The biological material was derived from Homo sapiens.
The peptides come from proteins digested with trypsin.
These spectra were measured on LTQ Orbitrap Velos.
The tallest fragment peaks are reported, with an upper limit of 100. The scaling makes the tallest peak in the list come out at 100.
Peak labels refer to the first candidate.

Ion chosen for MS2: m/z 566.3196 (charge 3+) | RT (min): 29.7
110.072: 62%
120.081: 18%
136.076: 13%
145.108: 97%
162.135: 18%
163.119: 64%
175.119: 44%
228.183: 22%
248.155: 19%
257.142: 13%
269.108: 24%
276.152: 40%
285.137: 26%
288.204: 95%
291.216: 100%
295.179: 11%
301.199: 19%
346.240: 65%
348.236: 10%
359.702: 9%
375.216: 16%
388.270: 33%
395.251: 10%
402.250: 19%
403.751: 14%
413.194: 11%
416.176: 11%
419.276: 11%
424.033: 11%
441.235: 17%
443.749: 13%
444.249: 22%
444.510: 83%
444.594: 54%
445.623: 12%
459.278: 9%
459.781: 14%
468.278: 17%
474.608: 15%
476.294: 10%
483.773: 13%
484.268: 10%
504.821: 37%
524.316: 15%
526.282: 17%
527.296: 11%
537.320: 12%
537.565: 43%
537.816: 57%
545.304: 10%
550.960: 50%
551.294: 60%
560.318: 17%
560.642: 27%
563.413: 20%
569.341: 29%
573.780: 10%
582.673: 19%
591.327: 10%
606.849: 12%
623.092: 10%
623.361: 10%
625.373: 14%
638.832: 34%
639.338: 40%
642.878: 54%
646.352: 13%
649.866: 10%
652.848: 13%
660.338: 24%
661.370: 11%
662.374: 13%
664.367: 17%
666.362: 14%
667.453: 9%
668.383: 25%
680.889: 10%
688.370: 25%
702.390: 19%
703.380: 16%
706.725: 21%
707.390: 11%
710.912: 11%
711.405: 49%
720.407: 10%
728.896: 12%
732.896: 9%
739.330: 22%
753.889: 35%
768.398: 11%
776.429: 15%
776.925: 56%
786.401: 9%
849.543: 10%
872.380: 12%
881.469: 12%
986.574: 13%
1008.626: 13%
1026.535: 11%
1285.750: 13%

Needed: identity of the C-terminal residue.
K, lysine.

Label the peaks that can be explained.
mz,ion
110.072,Imm-H
120.081,Imm-F
145.108,intact tag
248.155,a1
276.152,b1
291.216,y1
474.608,y10(3+)
504.821,y7(2+)
560.318,parent-H2O(3+)
560.642,parent-NH3(3+)
563.413,y2
569.341,y8(2+)
642.878,y9(2+)
711.405,y10(2+)
1008.626,y7

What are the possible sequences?
(+144.10)-MHFESGSTLK(+144.10)K(+144.10) (0.99)